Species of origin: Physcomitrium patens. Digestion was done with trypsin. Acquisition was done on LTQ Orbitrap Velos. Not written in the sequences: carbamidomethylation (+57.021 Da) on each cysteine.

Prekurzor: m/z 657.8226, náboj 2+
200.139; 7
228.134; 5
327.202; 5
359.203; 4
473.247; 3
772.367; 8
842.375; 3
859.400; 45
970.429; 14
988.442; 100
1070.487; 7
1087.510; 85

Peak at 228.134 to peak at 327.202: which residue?
The step is 99.068; valine (V) has residue mass 99.068 and matches it.

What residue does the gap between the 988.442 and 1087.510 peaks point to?
Here the gap is 99.068, a match for valine (V) with its residue mass of 99.068.

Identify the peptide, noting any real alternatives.
NLVESNGQNPSR (99%)

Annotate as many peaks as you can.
{"988.442": "y9", "1087.510": "y10", "859.400": "y8", "970.429": "y9-H2O", "772.367": "y7", "200.139": "a2", "1070.487": "y10-NH3", "228.134": "b2", "327.202": "b3", "359.203": "y3", "842.375": "y8-NH3", "473.247": "y4"}

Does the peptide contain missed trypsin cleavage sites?
No, none.

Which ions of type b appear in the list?
b2 and b3.

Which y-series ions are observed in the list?
y3, y4, y7, y8, y9 and y10.